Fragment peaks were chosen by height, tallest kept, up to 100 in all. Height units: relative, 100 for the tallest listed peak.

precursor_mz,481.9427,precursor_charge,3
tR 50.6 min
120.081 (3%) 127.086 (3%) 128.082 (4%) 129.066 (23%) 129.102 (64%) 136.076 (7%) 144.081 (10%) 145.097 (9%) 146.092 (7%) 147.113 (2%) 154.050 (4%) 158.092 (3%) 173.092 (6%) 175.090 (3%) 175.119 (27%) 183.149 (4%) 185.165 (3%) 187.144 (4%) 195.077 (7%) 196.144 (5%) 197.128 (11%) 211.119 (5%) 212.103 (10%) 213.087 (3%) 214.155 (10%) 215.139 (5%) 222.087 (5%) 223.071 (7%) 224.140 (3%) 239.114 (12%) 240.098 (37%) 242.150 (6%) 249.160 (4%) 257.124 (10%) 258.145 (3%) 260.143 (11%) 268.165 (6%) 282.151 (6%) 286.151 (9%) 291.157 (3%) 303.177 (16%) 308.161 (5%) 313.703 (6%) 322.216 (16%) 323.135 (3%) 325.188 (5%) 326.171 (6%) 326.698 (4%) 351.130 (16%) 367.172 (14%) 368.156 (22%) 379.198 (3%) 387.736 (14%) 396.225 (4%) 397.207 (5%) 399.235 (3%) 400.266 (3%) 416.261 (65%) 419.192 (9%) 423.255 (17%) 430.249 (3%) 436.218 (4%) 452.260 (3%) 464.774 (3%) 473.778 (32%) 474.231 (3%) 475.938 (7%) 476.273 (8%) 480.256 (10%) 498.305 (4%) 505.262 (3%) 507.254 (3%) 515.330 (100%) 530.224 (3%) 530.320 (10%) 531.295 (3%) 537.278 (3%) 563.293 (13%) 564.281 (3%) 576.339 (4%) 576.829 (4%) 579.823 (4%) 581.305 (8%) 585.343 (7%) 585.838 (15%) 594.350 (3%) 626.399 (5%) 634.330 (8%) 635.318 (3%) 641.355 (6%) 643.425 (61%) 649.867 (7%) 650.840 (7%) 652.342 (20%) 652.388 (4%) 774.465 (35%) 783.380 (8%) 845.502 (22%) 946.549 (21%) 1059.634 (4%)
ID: QQQLTAMKVIQR
ID confidence: tentative, 50%
Not ruled out: QQQLTAMKVLQR (tentative, 50%)
Observed mass: 1442.806 Da
Fragment matches (first sequence):
| m/z | ion |
|---|---|
| 515.330 | y4 |
| 416.261 | y3 |
| 643.425 | y5 |
| 240.098 | b2-NH3 |
| 774.465 | y6 |
| 473.778 | y8^2 |
| 175.119 | y1 |
| 845.502 | y7 |
| 368.156 | b3-NH3 |
| 946.549 | y8 |
| 652.342 | b6-H2O |
| 423.255 | y7^2 |
| 303.177 | y2 |
| 322.216 | y5^2 |
| 585.838 | y10-NH3^2 |
| 387.736 | y6^2 |
| 367.172 | b3-H2O |
| 239.114 | b2-H2O |
| 260.143 | internal MK |
| 197.128 | internal LT-H2O |
| 530.320 | y9^2 |
| 257.124 | b2 |
| 480.256 | b4-H2O |
| 214.155 | internal QL-CO |
| 145.097 | internal TA-CO |
| 286.151 | y2-NH3 |
| 783.380 | b7-H2O |
| 581.305 | b5-H2O |
| 476.273 | parent-H2O^3 M+1 |
| 475.938 | parent-H2O^3 |
| 585.343 | y10-H2O^2 |
| 649.867 | y11-NH3^2 |
| 242.150 | internal QL |
| 313.703 | y5-NH3^2 |
| 173.092 | internal TA |
| 626.399 | y5-NH3 |
| 215.139 | internal LT |
| 187.144 | internal LT-CO |
| 1059.634 | y9 |
| 498.305 | y4-NH3 |
| 158.092 | y1-NH3 |
| 430.249 | internal AMKV |
| 594.350 | y10^2 |
| 399.235 | y3-NH3 |
| 464.774 | y8-H2O^2 |

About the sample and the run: Taxon: Homo sapiens. Sample details: clinical group: histologically normal; time: adult; material: gallbladder; extract: basic reversed-phase peptide fractionation; method: basic reversed-phase fractionation, LTQ Orbitrap Elite; fraction: 13. Peptides were generated by digestion with trypsin. Fragment ions were generated by HCD.